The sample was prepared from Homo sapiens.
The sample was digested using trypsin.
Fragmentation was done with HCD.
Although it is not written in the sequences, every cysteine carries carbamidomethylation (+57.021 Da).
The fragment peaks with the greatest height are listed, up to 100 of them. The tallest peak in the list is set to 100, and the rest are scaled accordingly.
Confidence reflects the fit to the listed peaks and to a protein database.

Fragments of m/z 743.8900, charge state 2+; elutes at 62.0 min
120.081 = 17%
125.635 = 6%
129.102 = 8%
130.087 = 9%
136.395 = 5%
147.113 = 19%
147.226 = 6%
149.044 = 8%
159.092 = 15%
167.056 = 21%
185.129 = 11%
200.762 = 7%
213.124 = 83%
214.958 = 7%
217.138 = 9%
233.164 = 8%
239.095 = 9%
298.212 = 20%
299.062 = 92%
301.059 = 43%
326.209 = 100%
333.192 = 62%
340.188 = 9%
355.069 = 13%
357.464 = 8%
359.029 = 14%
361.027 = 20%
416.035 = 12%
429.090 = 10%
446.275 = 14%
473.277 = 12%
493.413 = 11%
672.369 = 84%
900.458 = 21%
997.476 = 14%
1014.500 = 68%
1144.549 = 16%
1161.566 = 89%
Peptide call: [Acetyl]-GIIFNNNPELWK
Probability: 99%
Modifications: acetylation on the N-terminus; Formula: C70H103N17O19; Theoretical neutral mass: 1485.7616 Da; Error: +2.6 ppm; Matched intensity: 68%; Cleavages seen: 8 of 11; Protein match: Aromatase (CYP19A1, P11511); Protein positions: 131-142
Identified fragments: 326.21 = b3 | 1161.57 = y9 | 672.37 = y5 | 213.12 = b2 | 1014.50 = y8 | 333.19 = y2 | 900.46 = y7 | 298.21 = a3 | 147.11 = y1 | 120.08 = immonium F | 1144.55 = y9-NH3 | 159.09 = immonium W | 446.28 = y3 | 997.48 = y8-NH3 | 473.28 = b4 | 185.13 = a2 | 340.19 = internal PEL | 130.09 = y1-NH3 | 129.10 = y1-H2O